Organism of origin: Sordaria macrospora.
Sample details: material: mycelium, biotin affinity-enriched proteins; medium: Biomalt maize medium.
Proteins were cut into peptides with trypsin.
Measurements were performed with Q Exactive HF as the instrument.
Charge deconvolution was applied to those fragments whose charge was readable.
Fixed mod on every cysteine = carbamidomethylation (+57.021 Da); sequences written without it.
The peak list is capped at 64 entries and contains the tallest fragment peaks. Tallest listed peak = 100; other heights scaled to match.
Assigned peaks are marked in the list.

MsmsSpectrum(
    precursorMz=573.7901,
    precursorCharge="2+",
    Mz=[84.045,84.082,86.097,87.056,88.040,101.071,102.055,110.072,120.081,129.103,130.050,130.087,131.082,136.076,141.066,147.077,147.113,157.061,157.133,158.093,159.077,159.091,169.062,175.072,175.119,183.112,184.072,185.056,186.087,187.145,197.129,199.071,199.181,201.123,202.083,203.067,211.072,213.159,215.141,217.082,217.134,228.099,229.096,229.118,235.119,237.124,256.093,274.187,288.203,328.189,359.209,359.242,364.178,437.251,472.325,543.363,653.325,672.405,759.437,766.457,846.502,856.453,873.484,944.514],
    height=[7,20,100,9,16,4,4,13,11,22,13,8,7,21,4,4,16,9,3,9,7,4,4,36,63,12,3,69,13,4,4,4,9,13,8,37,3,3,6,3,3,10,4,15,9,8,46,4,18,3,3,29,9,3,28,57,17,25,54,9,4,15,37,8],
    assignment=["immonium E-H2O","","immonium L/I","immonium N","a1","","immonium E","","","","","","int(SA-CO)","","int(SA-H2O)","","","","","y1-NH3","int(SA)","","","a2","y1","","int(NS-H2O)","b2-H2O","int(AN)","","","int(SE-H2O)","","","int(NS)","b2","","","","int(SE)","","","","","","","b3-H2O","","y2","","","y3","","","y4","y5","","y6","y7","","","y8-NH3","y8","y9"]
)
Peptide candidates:
* DSANSEALALR (99%)
PTMs: none | Molecular formula: C46H79N15O19 | Monoisotopic mass: 1145.5677 Da | Protein: non-specific serine/threonine protein kinase (SMACR_02237, A0A8S8ZFS3) | Protein positions: 758-768 | Taxon: Sordaria macrospora | Stretches of unproven order: D1-S2